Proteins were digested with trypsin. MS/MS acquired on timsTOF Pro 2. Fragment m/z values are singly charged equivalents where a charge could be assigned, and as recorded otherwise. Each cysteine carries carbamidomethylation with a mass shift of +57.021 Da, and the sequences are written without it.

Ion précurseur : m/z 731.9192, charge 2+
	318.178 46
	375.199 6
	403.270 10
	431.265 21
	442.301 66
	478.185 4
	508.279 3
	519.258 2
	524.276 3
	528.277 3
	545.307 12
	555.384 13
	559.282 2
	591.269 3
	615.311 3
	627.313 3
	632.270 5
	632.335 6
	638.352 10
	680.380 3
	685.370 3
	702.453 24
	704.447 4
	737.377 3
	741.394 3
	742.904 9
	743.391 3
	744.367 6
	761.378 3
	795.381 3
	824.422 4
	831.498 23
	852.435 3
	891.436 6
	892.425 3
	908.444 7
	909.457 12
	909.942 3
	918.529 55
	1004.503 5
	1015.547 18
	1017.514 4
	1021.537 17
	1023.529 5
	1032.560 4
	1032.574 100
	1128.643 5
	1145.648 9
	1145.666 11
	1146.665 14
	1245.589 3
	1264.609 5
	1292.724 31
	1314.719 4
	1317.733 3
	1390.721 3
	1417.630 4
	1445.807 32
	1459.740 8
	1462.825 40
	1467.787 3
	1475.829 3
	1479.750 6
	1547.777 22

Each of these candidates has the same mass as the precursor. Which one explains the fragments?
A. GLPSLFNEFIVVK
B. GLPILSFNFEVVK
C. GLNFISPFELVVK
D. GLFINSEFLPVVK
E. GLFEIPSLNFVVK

D.

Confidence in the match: 0.99
Ions assigned: 318.178 (b3); 375.199 (internal FIN); 403.270 (a4); 431.265 (b4); 442.301 (y4); 508.279 (y9-NH3++); 528.277 (b5-NH3); 545.307 (b5); 555.384 (y5); 615.311 (b6-NH3); 632.335 (b6); 638.352 (y11-NH3++); 702.453 (y6); 744.367 (b7-NH3); 761.378 (b7); 831.498 (y7); 891.436 (b8-NH3); 908.444 (b8); 918.529 (y8); 1004.503 (b9-NH3); 1015.547 (y9-NH3); 1021.537 (b9); 1032.574 (y9); 1128.643 (y10-NH3); 1145.648 (y10); 1292.724 (y11); 1462.825 (precursor)